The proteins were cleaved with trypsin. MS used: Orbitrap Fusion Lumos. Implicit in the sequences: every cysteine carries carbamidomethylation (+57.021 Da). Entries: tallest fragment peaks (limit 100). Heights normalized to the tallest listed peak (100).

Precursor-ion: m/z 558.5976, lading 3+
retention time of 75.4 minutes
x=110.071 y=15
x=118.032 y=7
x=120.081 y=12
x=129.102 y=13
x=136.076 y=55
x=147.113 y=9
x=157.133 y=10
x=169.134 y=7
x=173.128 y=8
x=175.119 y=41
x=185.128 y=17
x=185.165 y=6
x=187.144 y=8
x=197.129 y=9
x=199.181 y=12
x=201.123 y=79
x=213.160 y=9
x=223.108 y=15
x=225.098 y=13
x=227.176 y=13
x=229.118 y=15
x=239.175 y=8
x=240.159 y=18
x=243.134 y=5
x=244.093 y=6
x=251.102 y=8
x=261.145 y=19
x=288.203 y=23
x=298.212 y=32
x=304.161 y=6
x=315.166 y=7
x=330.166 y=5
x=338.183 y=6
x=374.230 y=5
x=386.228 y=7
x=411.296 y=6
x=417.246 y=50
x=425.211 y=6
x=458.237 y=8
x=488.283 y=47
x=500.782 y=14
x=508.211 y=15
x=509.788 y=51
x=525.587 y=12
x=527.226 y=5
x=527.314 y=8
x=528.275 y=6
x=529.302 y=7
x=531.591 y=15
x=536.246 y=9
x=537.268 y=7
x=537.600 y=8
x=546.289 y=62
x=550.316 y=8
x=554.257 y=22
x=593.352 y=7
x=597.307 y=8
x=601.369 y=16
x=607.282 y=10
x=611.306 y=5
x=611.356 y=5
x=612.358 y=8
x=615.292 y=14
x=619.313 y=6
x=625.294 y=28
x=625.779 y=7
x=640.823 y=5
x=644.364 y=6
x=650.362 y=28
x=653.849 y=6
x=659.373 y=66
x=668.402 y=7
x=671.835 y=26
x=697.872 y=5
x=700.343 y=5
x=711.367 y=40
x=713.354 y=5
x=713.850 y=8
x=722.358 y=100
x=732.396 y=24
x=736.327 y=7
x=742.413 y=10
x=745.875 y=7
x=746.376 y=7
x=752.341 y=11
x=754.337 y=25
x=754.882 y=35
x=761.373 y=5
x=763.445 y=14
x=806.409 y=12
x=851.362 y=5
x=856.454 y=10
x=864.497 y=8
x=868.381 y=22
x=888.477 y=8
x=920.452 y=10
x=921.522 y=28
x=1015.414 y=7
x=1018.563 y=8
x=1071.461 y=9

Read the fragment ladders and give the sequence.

The uncharged mass of the precursor at m/z 558.5976 (3+) is 1672.771 Da.

The y ions, taken from the C-terminus, build up from water plus a proton (19.018):
y1 175.119: +156.101 = R
y2 288.203: +113.084 = L/I
y3 417.246: +129.043 = E
y4 546.289: +129.043 = E
y5 659.373: +113.084 = L/I
y6 806.409: +147.036 = M(+15.99)
y7 920.452: +114.043 = N
From: last y ion; to: whole peptide (MH+); difference: 753.33 = a stretch that the mass alone does not identify

From the N-terminus, the b series, with one proton (1.007) as its origin:
b2 225.098: +224.091 = a gap consistent with H + S
b3 338.183: +113.085 = L/I
b4 425.211: +87.028 = S
b5 554.257: +129.046 = E
b6 625.294: +71.037 = A
b7 754.337: +129.043 = E
b8 868.381: +114.044 = N
b9 1015.414: +147.033 = M(+15.99)

Putting the steps together: (224.091 Da)LSEAENM(+15.99)LEELR. This is not a full sequence. Each L may be isoleucine.

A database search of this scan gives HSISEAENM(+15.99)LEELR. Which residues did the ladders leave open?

224.091 = HS (calculated 224.091)
Whole peptide: calculated 1672.773 Da, measured 1672.771.

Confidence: 0.99
Matched peaks: imm. H = 110.071 | y1 = 175.119 | b2 = 225.098 | y2 = 288.203 | ISE internal = 330.166 | b3 = 338.183 | y3 = 417.246 | b4 = 425.211 | b9^2+ = 508.211 | y4-H2O = 528.275 | b5-H2O = 536.246 | parent-CH4SO^3+ = 537.268 | parent-CH4SO^3+ iso1 = 537.600 | y4 = 546.289 | b5 = 554.257 | b6-H2O = 607.282 | b6 = 625.294 | y5 = 659.373 | b7-H2O = 736.327 | y6-CH4SO = 742.413 | b7 = 754.337 | y6 = 806.409 | b8-NH3 = 851.362 | y7-CH4SO = 856.454 | b8 = 868.381 | y7 = 920.452 | b9 = 1015.414